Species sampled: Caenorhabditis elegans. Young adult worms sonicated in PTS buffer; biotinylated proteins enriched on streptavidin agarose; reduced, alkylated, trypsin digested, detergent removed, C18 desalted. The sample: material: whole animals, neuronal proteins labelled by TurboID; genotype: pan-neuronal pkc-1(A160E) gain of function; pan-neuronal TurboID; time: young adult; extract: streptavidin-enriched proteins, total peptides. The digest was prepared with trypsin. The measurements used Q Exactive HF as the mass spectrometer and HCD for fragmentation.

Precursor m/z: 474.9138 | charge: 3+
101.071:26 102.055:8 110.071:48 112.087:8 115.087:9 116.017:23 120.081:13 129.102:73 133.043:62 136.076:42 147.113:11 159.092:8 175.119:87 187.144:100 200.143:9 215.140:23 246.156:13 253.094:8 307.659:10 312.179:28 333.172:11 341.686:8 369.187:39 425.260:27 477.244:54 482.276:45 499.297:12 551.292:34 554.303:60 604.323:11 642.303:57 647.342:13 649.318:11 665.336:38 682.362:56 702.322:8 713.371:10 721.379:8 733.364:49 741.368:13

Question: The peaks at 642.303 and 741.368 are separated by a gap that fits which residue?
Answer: A gap of 99.065 fits valine (V), residue mass 99.068.

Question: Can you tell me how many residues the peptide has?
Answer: 11 residues long.

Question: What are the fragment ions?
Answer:
y1: 175.119
y2: 312.179
y3: 425.260
y4: 554.303
y5: 682.362
y5++: 341.686
b3: 369.187
b4: 482.276
b5: 642.303
b6: 741.368
y5-NH3: 665.336
y5-NH3++: 333.172
immonium Q: 101.071
immonium E: 102.055
immonium H: 110.071
immonium R-NH3: 112.087
immonium C(cam): 133.043

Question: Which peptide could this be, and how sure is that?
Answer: RPDLC(cam)VQEIHR, probability 99%

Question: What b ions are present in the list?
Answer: b3, b4, b5 and b6.

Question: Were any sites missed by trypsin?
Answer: None.

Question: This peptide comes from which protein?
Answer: Methyltransferase domain-containing protein (rips-1, O01593), residues 261 to 271.

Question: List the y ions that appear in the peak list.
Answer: y1, y2, y3, y4 and y5.